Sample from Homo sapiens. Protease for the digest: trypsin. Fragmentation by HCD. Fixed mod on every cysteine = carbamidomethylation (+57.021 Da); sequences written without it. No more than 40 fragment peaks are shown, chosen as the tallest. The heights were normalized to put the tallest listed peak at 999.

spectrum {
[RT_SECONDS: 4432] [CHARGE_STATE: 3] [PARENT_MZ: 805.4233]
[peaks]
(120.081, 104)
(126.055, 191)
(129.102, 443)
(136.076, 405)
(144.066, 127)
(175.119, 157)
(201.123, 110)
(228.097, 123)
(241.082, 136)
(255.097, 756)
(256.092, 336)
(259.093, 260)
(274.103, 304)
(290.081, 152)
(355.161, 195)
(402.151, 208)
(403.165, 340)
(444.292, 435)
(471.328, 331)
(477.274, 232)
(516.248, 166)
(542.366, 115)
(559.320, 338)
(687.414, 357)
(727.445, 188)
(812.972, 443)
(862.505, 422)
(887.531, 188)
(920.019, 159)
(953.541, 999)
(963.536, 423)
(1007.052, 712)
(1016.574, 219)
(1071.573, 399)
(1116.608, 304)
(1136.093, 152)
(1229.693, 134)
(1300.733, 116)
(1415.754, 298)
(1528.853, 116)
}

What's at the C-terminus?
R, that is, arginine.

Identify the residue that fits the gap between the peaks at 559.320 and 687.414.
The gap amounts to 128.094; the matching residue is lysine (K) at residue mass 128.095.

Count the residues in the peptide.
It contains 21 residues.

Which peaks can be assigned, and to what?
[(175.119, "y1"), (444.292, "y4"), (559.320, "y5"), (687.414, "y6"), (887.531, "y8"), (1016.574, "y9"), (812.972, "y14(2+)"), (862.505, "y15(2+)"), (920.019, "y16(2+)"), (963.536, "y17(2+)"), (1007.052, "y18(2+)"), (1071.573, "y19(2+)"), (1136.093, "y20(2+)"), (144.066, "b1"), (402.151, "b3"), (255.097, "b2-H2O"), (201.123, "internal SI"), (241.082, "internal EE-H2O"), (259.093, "internal EE")]

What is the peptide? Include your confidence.
[Acetyl]-TEESSDVPRELIESIKDVIGR
ID confidence: 0.99

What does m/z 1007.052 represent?
What appears at m/z 1007.052 is y18(2+), namely the last 18 residues (SSDVPRELIESIKDVIGR), charge 2+.

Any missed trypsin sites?
2 skipped, after R9 and K16.

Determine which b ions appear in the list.
b1 and b3.

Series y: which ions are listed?
y1, y4, y5, y6, y8, y9, y14, y15, y16, y17, y18, y19 and y20.